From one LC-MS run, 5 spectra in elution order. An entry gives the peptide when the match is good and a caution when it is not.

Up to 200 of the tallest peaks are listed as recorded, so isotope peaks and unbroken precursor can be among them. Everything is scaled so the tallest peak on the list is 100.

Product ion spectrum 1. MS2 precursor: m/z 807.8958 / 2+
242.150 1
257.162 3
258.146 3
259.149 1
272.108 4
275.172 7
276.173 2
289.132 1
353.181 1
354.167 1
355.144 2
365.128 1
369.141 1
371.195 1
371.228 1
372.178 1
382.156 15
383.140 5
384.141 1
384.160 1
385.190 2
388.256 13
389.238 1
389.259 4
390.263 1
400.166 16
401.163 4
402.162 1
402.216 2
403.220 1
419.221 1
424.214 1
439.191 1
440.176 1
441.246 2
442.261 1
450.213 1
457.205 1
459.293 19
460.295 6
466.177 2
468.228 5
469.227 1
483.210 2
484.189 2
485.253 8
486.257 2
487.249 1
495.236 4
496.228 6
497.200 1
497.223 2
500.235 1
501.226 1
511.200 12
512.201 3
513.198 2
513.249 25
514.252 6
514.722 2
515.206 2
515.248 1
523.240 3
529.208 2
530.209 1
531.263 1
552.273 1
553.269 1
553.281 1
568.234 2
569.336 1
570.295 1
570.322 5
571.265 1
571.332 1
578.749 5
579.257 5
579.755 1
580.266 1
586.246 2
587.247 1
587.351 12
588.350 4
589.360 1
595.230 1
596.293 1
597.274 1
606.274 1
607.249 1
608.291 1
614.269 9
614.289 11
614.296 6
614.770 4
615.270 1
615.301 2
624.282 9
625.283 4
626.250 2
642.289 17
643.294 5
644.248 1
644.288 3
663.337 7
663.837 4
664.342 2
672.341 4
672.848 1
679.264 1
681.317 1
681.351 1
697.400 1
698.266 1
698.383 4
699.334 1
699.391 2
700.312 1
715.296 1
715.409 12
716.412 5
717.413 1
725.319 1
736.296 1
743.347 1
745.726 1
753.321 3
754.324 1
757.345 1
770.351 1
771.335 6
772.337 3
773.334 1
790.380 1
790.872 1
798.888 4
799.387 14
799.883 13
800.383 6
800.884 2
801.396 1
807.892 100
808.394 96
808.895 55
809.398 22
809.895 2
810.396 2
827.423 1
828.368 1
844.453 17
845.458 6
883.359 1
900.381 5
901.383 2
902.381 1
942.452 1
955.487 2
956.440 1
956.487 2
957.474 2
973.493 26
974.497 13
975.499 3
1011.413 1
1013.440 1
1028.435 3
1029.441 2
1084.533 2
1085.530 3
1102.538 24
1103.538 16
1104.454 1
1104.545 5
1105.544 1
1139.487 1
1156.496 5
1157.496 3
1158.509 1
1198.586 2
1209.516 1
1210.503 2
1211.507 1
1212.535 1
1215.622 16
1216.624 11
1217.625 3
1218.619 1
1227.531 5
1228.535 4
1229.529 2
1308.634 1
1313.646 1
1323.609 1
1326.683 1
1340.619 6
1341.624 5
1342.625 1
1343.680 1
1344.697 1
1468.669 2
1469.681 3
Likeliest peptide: C[Pyro-carbamidomethyl]KQLEEEQQALQK (75%)
Identified fragments: precursor++ = 807.892 | precursor++ M+1 = 808.394 | precursor++ M+2 = 808.895 | y8+ = 973.493 | b4+ = 513.249 | y9+ = 1102.538 | precursor++ M+3 = 809.398 | y4+ = 459.293 | y7+ = 844.453 | b5+ = 642.289 | y10+ = 1215.622 | b3+ = 400.166 | y9+ M+1 = 1103.538 | b3-H2O+ = 382.156 | precursor-NH3++ = 799.387 | y3+ = 388.256 | precursor-NH3++ M+1 = 799.883 | y8+ M+1 = 974.497 | y6+ = 715.409 | y5+ = 587.351 | y10+ M+1 = 1216.624 | b5-H2O+ = 624.282 | b10++ = 614.269 | a4+ = 485.253 | y11-H2O++ = 663.337 | y2+ = 275.172 | b4+ M+1 = 514.252 | y7+ M+1 = 845.458 | b6+ = 771.335 | b4-NH3+ = 496.228 | b11+ = 1340.619 | a5+ = 614.296 | precursor-NH3++ M+2 = 800.383 | y4+ M+1 = 460.295 | b3-NH3+ = 383.140 | y6+ M+1 = 716.412 | y5-NH3+ = 570.322 | b5+ M+1 = 643.294 | b9++ = 578.749 | y9+ M+2 = 1104.545 | b10+ = 1227.531 | b7+ = 900.381 | b11+ M+1 = 1341.624 | b9+ = 1156.496 | y11-H2O++ M+1 = 663.837 | y5+ M+1 = 588.350 | y11++ = 672.341 | b2+ = 272.108 | b4-H2O+ = 495.236 | precursor-H2O++ = 798.888 | b5-H2O+ M+1 = 625.283 | y6-NH3+ = 698.383 | b10++ M+1 = 614.770 | y3+ M+1 = 389.259 | b10+ M+1 = 1228.535 | y2-NH3+ = 258.146 | y10+ M+2 = 1217.625 | y2-H2O+ = 257.162 | b12+ M+1 = 1469.681 | b6+ M+1 = 772.337 | y8+ M+2 = 975.499 | b6-H2O+ = 753.321 | b9+ M+1 = 1157.496 | b8+ = 1028.435 | b8++ = 514.722 | b10+ M+2 = 1229.529 | b7+ M+1 = 901.383 | y2+ M+1 = 276.173 | y10-NH3+ = 1198.586 | b12+ = 1468.669 | y9-H2O+ = 1084.533 | y11-H2O++ M+2 = 664.342 | b8+ M+1 = 1029.441 | y6-NH3+ M+1 = 699.391 | precursor-NH3++ M+3 = 800.884 | a5+ M+1 = 615.301 | int. QQAL = 441.246 | b10-NH3+ = 1210.503 | int. EEQQ = 515.206 | y8-H2O+ = 955.487 | a4+ M+1 = 486.257 | y11++ M+1 = 672.848 | b7+ M+2 = 902.381 | b11+ M+2 = 1342.625 | int. QLE = 371.195 | y11+ = 1343.680 | b9+ M+2 = 1158.509 | int. QL = 242.150 | int. QLEE = 500.235 | int. LEE-H2O = 354.167 | int. EQQA = 457.205 | int. QLE-H2O = 353.181 | y4-NH3+ = 442.261 | b10++ M+2 = 615.270 | b3-NH3+ M+1 = 384.141 | b10-H2O+ = 1209.516 | y7-NH3+ = 827.423 | b7-NH3+ = 883.359 | y8++ = 487.249 | b6+ M+2 = 773.334 | b8-NH3+ = 1011.413 | y9+ M+3 = 1105.544 | y2-NH3+ M+1 = 259.149 | b10-NH3+ M+1 = 1211.507 | int. LEE = 372.178 | y3+ M+2 = 390.263 | y6+ M+2 = 717.413 | y10+ M+3 = 1218.619 | y3-NH3+ = 371.228 | b6-H2O+ M+1 = 754.324

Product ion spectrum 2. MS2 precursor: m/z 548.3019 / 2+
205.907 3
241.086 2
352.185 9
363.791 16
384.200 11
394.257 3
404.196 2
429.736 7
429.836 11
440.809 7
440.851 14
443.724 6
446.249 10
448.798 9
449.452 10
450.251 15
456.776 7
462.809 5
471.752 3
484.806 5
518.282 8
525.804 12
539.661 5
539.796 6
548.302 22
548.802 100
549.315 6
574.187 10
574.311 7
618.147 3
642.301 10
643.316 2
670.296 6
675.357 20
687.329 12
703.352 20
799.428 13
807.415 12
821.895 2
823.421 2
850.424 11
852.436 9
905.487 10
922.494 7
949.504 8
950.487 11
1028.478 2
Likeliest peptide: unassigned

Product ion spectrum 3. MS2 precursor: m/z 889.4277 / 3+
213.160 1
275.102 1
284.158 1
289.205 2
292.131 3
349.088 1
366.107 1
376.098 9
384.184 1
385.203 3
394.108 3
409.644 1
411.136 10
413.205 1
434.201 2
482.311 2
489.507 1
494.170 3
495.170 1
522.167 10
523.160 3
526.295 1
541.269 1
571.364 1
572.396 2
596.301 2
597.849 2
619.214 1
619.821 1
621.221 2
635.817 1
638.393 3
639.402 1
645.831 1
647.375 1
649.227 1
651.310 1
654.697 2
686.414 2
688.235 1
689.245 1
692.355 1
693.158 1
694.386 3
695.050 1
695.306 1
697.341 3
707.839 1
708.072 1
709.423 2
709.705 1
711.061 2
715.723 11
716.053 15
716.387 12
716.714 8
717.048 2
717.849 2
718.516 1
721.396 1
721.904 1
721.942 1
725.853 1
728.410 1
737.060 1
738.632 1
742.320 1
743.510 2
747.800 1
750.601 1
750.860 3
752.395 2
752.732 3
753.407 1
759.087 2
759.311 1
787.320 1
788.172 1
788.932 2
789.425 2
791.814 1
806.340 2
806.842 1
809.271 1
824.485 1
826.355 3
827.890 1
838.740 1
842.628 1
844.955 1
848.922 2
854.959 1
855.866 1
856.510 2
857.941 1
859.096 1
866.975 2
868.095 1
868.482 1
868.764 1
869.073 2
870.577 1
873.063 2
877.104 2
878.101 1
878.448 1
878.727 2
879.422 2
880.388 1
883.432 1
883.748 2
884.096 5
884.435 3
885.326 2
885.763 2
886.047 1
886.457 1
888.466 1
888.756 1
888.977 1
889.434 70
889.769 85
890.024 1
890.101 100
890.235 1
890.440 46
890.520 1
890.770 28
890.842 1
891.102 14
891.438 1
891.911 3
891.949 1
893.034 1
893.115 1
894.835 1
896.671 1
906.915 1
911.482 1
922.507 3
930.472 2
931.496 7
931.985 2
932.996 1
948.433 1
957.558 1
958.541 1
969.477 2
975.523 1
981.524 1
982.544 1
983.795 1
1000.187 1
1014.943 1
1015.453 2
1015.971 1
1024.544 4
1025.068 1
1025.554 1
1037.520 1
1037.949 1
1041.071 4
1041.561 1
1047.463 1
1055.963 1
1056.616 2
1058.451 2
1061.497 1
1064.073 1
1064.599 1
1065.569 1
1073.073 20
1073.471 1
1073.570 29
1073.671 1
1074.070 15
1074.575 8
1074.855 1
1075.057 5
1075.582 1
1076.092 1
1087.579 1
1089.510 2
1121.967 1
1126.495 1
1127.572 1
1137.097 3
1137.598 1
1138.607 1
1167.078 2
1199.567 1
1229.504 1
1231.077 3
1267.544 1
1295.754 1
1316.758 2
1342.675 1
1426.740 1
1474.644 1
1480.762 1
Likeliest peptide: C[Pyro-carbamidomethyl]SYQPSVEGVHM[Oxidation]VHVTFAGVPIPR (40%)
Identified fragments: precursor+++ M+2 = 890.101 | precursor+++ M+1 = 889.769 | precursor+++ = 889.434 | precursor+++ M+3 = 890.440 | y20++ M+1 = 1073.570 | y20++ = 1073.073 | y20++ M+2 = 1074.070 | b4+ = 522.167 | b3-H2O+ = 376.098 | y20++ M+3 = 1074.575 | y17++ = 931.496 | y20-CH4SO++ = 1041.071 | y19++ = 1024.544 | y6+ = 638.393 | y17-H2O++ = 922.507 | b3+ = 394.108 | y21++ = 1137.097 | a4+ = 494.170 | b18++ M+1 = 1015.453 | y14++ = 788.932 | y16++ = 866.975 | y8+ = 856.510 | y4+ = 482.311 | y10+ = 1056.616 | y7+ = 709.423 | precursor-NH3+++ = 883.748 | b5+ = 619.214 | precursor-H2O+++ = 883.432 | y21++ M+1 = 1137.598 | b18++ = 1014.943 | a3+ = 366.107 | y20-H2O++ = 1064.073 | int. PSVE = 413.205 | b6-H2O+ = 688.235 | a4+ M+1 = 495.170 | y9+ = 957.558 | b7-H2O+ = 787.320

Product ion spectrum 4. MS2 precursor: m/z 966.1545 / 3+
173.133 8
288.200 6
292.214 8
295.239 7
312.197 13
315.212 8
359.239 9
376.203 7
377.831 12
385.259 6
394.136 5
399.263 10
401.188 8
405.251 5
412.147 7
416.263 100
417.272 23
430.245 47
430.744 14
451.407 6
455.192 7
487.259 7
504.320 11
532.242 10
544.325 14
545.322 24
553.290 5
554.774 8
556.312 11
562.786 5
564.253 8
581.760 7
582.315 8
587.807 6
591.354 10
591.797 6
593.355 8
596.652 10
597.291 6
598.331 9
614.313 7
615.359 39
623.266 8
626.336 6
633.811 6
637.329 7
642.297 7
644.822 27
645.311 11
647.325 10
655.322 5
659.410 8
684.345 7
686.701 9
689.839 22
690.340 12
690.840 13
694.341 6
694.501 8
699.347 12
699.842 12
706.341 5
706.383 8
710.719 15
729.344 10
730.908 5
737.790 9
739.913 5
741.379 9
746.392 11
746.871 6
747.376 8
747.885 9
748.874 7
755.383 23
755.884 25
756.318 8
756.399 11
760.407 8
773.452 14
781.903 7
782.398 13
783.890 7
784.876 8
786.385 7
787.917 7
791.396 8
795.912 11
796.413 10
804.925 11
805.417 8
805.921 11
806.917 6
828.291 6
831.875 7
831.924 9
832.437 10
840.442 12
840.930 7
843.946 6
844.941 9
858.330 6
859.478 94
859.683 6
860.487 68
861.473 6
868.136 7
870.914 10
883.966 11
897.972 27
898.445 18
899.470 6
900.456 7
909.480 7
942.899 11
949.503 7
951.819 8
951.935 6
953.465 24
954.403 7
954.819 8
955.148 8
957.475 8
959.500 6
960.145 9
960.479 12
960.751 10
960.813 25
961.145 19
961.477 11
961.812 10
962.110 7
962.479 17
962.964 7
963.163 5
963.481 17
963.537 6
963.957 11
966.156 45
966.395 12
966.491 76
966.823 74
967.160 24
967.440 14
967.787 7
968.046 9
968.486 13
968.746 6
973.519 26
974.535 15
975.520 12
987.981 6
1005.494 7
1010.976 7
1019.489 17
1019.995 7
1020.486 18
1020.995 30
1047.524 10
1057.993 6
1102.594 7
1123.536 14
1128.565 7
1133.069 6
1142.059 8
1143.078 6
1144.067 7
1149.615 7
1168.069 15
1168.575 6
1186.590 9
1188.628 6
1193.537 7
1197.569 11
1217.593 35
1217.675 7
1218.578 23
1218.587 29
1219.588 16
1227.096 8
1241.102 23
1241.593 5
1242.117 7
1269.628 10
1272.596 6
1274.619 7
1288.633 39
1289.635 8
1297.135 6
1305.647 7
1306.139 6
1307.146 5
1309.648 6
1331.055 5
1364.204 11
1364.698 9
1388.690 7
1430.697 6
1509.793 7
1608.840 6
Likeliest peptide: LYKVSN[Deamidated]GAGTMSVSLVADENPFAQGALR (85%)
Modified residues: deamidation on N6 | Error: -0.7 ppm
Identified fragments: y4+ = 416.263 | y8+ = 859.478 | precursor+++ M+1 = 966.491 | precursor+++ M+2 = 966.823 | y8+ M+1 = 860.487 | y8++ = 430.245 | precursor+++ = 966.156 | y12+ = 1288.633 | y6+ = 615.359 | y11+ = 1217.593 | y11+ M+1 = 1218.587 | y12++ = 644.822 | y9+ = 973.519 | b15++ M+1 = 755.884 | precursor-H2O+++ M+2 = 960.813 | b19-H2O++ = 953.465 | precursor+++ M+3 = 967.160 | b15++ = 755.383 | b24++ = 1241.102 | b14-H2O++ = 689.839 | precursor-H2O+++ M+3 = 961.145 | b19++ = 962.479 | b20++ = 1019.489 | y11+ M+2 = 1219.588 | b23-H2O++ = 1168.069 | y8++ M+1 = 430.744 | y5+ = 544.325 | b11+ = 1123.536 | b14-H2O++ M+2 = 690.840 | b17++ = 840.442 | b14-H2O++ M+1 = 690.340 | precursor-H2O+++ M+1 = 960.479 | b16-H2O++ = 795.912 | b4+ = 504.320 | b15-H2O++ = 746.392 | b16++ = 804.925 | int. VSLV = 399.263 | b16-H2O++ M+1 = 796.413 | b25++ = 1269.628 | b5+ = 591.354 | y3+ = 359.239 | b17-NH3++ = 831.924 | y6-NH3+ = 598.331 | precursor-H2O+++ = 960.145 | b15-NH3++ M+1 = 747.376 | b6+ = 706.383 | y12+ M+1 = 1289.635 | b20-NH3++ = 1010.976 | b15+ = 1509.793 | b20++ M+1 = 1019.995 | b12-NH3+ = 1193.537 | y9++ = 487.259 | b12-NH3++ = 597.291 | b15-NH3++ = 746.871 | b23-H2O++ M+1 = 1168.575 | y13++ = 694.341 | y16++ = 843.946 | b13+ = 1309.648 | y2+ = 288.200 | b16+ = 1608.840 | b24++ M+1 = 1241.593 | b3+ = 405.251 | b13++ = 655.322

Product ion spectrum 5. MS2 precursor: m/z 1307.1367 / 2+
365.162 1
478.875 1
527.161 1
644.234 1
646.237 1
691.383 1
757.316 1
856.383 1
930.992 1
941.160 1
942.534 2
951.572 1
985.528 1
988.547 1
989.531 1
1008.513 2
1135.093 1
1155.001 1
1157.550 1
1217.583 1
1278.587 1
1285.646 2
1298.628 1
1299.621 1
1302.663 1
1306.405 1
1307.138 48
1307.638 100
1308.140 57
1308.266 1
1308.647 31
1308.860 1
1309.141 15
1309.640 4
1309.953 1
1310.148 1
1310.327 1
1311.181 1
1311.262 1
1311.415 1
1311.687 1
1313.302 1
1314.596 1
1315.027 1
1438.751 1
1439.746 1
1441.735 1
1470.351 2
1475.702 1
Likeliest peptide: C[Carbamidomethyl]SN[Ammonia-loss]EAVLVATFHPTDPTVLITC[Carbamidomethyl]GK (40%)
Identified fragments: precursor++ M+1 = 1307.638 | precursor++ M+2 = 1308.140 | precursor++ = 1307.138 | precursor++ M+3 = 1308.647 | y21++ = 1135.093 | b8+ = 856.383 | y6+ = 691.383 | b6+ = 644.234 | b7+ = 757.316 | y9+ = 988.547 | precursor-NH3++ = 1298.628 | b11-H2O+ = 1157.550 | b5-H2O+ = 527.161 | y18++ = 985.528 | y13+ = 1438.751

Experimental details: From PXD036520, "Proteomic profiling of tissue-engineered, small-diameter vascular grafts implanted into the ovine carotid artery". Derived from Ovis aries. Digest: trypsin. What were the spectra measured on? timsTOF Pro.